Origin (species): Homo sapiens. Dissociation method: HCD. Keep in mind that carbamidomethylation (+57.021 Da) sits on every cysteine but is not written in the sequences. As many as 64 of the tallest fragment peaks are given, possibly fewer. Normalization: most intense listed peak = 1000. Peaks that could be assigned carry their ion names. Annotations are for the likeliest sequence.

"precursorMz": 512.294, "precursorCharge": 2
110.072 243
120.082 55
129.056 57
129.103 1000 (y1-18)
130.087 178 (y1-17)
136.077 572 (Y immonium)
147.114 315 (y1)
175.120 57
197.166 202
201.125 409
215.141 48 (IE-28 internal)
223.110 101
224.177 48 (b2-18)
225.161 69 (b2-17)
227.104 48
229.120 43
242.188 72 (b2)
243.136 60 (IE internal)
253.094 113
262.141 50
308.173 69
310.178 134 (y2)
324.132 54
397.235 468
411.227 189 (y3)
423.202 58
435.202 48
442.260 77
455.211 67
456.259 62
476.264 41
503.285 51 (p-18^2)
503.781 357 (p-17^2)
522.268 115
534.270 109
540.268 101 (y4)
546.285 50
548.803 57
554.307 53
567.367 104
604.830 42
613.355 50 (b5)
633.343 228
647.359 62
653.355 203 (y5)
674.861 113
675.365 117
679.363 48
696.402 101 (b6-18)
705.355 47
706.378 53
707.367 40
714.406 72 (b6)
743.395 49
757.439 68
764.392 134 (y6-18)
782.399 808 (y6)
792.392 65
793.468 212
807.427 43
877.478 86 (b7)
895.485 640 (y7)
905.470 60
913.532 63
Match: KIELETYK, probability 0.99
PTMs: none; Share of listed intensity explained: 56%; Taxon: Homo sapiens; Precursor neutral mass: 1022.573 Da